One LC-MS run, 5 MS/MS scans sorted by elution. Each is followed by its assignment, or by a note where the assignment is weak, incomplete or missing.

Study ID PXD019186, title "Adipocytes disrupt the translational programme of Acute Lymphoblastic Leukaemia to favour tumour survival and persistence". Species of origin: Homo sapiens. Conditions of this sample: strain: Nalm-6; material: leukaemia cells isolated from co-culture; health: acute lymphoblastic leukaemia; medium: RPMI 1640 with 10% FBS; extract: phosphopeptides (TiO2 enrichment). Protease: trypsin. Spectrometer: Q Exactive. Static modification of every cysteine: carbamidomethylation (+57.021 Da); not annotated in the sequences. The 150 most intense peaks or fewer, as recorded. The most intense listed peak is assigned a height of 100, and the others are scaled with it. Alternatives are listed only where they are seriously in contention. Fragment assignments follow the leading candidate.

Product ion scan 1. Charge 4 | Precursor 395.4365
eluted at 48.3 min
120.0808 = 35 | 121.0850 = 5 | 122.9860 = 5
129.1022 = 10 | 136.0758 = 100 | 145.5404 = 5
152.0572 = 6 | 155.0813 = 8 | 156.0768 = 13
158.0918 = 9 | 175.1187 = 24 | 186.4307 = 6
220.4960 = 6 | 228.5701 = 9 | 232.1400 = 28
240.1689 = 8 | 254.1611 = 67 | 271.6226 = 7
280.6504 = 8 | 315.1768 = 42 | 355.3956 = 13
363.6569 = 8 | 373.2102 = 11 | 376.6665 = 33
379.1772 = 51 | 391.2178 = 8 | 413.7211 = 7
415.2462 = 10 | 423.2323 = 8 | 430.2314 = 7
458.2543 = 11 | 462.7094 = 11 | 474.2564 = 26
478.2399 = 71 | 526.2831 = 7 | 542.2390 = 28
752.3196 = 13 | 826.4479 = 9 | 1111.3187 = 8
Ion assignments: y(1) at 175.1187; y(2) at 232.1400; y(3) at 379.1772; y(4) at 542.2390; y(4)^2+ at 271.6226; b(2) at 254.1611; b(3) at 391.2178; b(8)^2+ at 462.7094; y(1)-17 at 158.0918; y(3)-64 at 315.1768; y(4)-64 at 478.2399; b(3)-18 at 373.2102; b(4)-98 at 474.2564; b(6)-18 at 752.3196; b(6)-18^2+ at 376.6665; b(8)-98^2+ at 413.7211; internal PG at 155.0813; imm(Y) at 136.0758
Sequence: RPHT(+79.97)PTPGIYM(+15.99)GR
Confidence: high
Other candidates: RPHTPT(+79.97)PGIYM(+15.99)GR [very low]
The peaks do not settle the modification site.
Modified residues: phosphorylation on T4 and oxidation on M11
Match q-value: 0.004
Observed mass: 1577.717 Da
Order taken from the database: R1-P2, T4-G8

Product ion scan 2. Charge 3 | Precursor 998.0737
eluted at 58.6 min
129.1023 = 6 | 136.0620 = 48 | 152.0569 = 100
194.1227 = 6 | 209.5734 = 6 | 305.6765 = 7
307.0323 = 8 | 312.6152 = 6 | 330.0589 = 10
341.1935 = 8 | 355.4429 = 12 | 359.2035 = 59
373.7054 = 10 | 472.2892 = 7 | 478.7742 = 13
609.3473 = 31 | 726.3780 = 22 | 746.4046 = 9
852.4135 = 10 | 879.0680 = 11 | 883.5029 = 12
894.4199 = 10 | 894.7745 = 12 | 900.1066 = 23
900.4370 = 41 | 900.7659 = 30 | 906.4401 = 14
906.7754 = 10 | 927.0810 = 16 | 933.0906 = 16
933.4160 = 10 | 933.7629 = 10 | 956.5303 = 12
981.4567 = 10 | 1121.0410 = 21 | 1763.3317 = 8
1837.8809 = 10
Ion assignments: -
Sequence: no reliable match
Observed mass: 2991.199 Da

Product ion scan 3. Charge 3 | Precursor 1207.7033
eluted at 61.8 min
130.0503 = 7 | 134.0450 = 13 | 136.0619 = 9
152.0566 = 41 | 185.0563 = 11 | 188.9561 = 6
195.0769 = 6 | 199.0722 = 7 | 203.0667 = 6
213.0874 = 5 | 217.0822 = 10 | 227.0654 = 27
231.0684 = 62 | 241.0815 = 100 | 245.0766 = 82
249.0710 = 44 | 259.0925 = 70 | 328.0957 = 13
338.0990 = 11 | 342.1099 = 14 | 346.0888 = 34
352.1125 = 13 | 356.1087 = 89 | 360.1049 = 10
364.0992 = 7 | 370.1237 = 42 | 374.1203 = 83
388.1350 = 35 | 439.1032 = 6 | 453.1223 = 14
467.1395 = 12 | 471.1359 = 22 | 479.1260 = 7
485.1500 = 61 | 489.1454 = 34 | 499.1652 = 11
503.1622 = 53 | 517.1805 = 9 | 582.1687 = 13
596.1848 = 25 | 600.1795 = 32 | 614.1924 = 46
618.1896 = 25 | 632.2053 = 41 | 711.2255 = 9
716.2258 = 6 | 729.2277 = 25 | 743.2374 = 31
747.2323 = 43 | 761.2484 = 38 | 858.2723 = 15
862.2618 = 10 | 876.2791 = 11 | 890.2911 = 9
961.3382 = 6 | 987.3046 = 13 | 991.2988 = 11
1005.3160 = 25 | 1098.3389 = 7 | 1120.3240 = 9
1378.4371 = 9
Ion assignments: y(1) at 134.0450; y(2) at 249.0710; y(3) at 364.0992; y(4) at 479.1260; b(2) at 259.0925; b(3) at 388.1350; b(4) at 517.1805; b(5) at 632.2053; b(6) at 761.2484; b(7) at 890.2911; b(8) at 1005.3160; b(11) at 1378.4371; y(3)-18 at 346.0888; b(2)-18 at 241.0815; b(3)-18 at 370.1237; b(4)-18 at 499.1652; b(5)-18 at 614.1924; b(6)-18 at 743.2374; b(8)-18 at 987.3046; internal EED-18 at 356.1087; internal DED at 360.1049; internal EED at 374.1203; internal DEED at 489.1454; internal EEED at 503.1622
Sequence: EEEEDEEDEEDEEEEEDEEDEDEEEDDDD
Confidence: high
Modified residues: none
Observed mass: 3620.088 Da
Order taken from the database: E9-D11, E12-E25

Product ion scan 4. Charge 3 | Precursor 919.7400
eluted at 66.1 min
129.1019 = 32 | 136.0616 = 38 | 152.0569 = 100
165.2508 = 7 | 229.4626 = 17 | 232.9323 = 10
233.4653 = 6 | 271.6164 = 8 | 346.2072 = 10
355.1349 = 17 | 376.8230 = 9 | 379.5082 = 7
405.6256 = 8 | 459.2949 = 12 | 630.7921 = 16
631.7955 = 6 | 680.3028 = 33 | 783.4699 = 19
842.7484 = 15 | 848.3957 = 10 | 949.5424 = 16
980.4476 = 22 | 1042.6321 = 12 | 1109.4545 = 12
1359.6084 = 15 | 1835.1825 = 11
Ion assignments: y(3) at 346.2072; y(4) at 459.2949; y(7) at 783.4699; b(12) at 1359.6084; b(12)^2+ at 680.3028; y(1)-18 at 129.1019; y(9)-98 at 949.5424; b(9)-98 at 980.4476
Sequence: TDSQSVRHS(+79.97)PIAPSS(+79.97)PS(+79.97)PQVLAQK
Confidence: very low
Other candidates: TDS(+79.97)QSVRHSPIAPSS(+79.97)PS(+79.97)PQVLAQK [very low]; T(+79.97)DSQSVRHSPIAPSS(+79.97)PS(+79.97)PQVLAQK [very low]; TDSQS(+79.97)VRHSPIAPSS(+79.97)PS(+79.97)PQVLAQK [very low]
The peaks do not settle the modification site.
Observed mass: 2756.198 Da

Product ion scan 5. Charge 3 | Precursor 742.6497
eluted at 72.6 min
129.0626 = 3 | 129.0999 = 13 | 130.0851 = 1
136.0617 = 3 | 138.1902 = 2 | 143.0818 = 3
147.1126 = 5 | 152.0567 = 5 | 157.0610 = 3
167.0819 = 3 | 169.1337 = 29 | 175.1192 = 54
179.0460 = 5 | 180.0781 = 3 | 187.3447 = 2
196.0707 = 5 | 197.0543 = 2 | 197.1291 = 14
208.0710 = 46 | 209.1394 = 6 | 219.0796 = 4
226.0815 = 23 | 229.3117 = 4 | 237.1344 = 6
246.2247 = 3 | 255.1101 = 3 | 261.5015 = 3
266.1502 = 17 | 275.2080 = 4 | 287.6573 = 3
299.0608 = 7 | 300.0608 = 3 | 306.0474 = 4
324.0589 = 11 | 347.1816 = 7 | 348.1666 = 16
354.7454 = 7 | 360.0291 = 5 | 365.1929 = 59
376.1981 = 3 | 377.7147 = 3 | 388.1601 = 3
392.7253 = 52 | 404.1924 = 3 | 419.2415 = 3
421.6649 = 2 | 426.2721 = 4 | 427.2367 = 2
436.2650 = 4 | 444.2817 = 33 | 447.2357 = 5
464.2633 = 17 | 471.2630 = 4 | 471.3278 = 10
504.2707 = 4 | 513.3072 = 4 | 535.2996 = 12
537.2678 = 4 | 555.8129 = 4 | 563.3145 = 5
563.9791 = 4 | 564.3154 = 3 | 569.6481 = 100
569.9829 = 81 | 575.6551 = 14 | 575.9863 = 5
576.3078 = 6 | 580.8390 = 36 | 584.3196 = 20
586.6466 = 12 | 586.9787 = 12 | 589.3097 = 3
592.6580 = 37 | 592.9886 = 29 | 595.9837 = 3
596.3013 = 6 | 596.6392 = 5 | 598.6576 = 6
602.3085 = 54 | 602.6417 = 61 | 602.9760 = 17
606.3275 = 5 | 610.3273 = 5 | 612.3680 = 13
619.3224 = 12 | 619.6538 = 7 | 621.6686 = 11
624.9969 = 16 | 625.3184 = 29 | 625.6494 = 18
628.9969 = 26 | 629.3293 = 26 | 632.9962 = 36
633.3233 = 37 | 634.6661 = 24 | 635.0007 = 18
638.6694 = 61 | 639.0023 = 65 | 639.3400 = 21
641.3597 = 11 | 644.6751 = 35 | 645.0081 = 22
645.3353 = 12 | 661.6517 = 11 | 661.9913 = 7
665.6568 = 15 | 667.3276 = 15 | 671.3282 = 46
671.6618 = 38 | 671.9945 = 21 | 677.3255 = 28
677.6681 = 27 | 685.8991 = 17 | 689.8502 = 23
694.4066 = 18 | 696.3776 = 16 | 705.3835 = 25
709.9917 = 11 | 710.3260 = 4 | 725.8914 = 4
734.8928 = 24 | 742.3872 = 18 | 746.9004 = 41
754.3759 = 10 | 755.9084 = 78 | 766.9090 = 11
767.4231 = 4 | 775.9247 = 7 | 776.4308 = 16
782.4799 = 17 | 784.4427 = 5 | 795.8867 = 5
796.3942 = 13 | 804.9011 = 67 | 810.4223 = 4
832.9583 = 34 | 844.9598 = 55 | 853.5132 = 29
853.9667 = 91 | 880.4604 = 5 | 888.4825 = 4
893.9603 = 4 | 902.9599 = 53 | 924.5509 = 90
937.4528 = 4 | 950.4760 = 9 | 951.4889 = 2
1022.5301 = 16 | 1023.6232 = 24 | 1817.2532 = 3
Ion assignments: y(1) at 175.1192; y(4)^2+ at 287.6573; y(6) at 784.4427; y(6)^2+ at 392.7253; y(11)^2+ at 689.8502; y(12)^2+ at 754.3759; y(13)^2+ at 804.9011; y(15)^2+ at 902.9599; y(15)^3+ at 602.3085; y(6)-17 at 767.4231; y(7)-98^2+ at 427.2367; y(10)-98^2+ at 584.3196; y(12)-98^2+ at 705.3835; y(13)-98^2+ at 755.9084; y(13)-18^2+ at 795.8867; y(13)-17^2+ at 796.3942; y(15)-98^2+ at 853.9667; y(15)-18^2+ at 893.9603; b(2)-98 at 157.0610; b(3)-98 at 324.0589; prec-98^3+ at 709.9917; internal PIRQD at 610.3273; y(15)^3+ 13C at 602.6417; y(15)^3+ 13C2 at 602.9760; prec-98^3+ 13C at 710.3260
Sequence: S(+79.97)SS(+79.97)PVTELASRS(+79.97)PIRQDR
Confidence: moderate
Other candidates: SS(+79.97)S(+79.97)PVTELASRS(+79.97)PIRQDR [very low]; S(+79.97)SS(+79.97)PVTELAS(+79.97)RSPIRQDR [very low]; S(+79.97)S(+79.97)SPVTELASRS(+79.97)PIRQDR [very low]
The peaks do not settle the modification site.
Observed mass: 2224.927 Da